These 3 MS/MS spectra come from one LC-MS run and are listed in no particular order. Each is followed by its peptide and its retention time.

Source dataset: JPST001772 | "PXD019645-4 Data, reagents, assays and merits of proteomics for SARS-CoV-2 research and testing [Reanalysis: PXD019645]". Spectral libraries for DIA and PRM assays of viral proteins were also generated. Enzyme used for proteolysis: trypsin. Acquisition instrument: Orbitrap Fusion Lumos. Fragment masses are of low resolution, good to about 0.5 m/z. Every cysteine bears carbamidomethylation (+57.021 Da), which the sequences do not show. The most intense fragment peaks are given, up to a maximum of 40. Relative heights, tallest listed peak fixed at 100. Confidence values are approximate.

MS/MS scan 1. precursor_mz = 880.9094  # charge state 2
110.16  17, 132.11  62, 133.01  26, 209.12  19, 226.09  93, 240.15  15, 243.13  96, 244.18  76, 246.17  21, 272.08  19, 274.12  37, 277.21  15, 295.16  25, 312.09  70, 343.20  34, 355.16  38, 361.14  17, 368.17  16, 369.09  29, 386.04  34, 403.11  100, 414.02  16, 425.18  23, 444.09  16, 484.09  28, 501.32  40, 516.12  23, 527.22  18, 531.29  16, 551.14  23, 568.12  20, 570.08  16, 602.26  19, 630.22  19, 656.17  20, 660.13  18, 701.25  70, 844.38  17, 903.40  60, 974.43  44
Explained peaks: 244.18 = y2 +PK; 501.32 = y4 +QE; 630.22 = y5 +E; 701.25 = y6 +A; 903.40 = y8 +SD; 974.43 = y9 +A; 243.13 = b2 +NQ; 403.11 = b3 +C; 516.12 = b4 +L; 355.16 = y3-H2O; 386.04 = b3-NH3; 656.17 = b6-H2O; 226.09 = b2-NH3 or y2-H2O
Candidates, best first:
1. NQCLSAIASDAEQEPK (0.99)
RT (min): 8.6

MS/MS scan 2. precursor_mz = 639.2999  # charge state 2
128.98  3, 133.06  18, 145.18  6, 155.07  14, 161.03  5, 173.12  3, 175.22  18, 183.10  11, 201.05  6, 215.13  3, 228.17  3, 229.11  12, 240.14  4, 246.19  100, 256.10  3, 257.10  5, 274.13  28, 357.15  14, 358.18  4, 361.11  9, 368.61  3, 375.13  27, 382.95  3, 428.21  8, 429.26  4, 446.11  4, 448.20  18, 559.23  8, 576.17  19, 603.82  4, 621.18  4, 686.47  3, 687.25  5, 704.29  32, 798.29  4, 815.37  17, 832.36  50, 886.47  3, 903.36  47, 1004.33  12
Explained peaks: 175.22 = y1 +R; 361.11 = y3 +GE; 448.20 = y4 +S; 576.17 = y5 +Q; 704.29 = y6 +Q; 832.36 = y7 +Q; 903.36 = y8 +A; 1004.33 = y9 +T; 274.13 = b2 +CL; 375.13 = b3 +T; 446.11 = b4 +A; 687.25 = y6-NH3; 815.37 = y7-NH3; 886.47 = y8-NH3; 256.10 = b2-H2O; 257.10 = b2-NH3; 357.15 = b3-H2O; 428.21 = b4-H2O; 133.06 = a1; 246.19 = a2; 559.23 = y5-NH3 or y10++; 358.18 = b3-H2O isotope
Candidates, best first:
1. CLTAQQQSGER (0.99)
RT (min): 3.4

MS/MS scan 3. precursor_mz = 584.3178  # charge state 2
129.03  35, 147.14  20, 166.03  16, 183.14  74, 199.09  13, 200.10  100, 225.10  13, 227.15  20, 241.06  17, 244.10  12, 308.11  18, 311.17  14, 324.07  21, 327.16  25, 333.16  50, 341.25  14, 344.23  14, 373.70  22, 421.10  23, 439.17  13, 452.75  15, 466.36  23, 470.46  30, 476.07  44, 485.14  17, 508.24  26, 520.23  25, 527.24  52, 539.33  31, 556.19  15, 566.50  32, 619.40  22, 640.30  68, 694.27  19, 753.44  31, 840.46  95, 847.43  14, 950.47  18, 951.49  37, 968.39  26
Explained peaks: 147.14 = y1 +K; 333.16 = y2 +W; 527.24 = y4 +GH; 640.30 = y5 +L; 753.44 = y6 +L; 840.46 = y7 +S; 968.39 = y8 +Q; 200.10 = b2 +AQ; 129.03 = y1-H2O; 950.47 = y8-H2O; 951.49 = y8-NH3; 183.14 = b2-NH3; 311.17 = b3-NH3
Candidates, best first:
1. AQQSLLGHWK (0.99)
RT (min): 6.8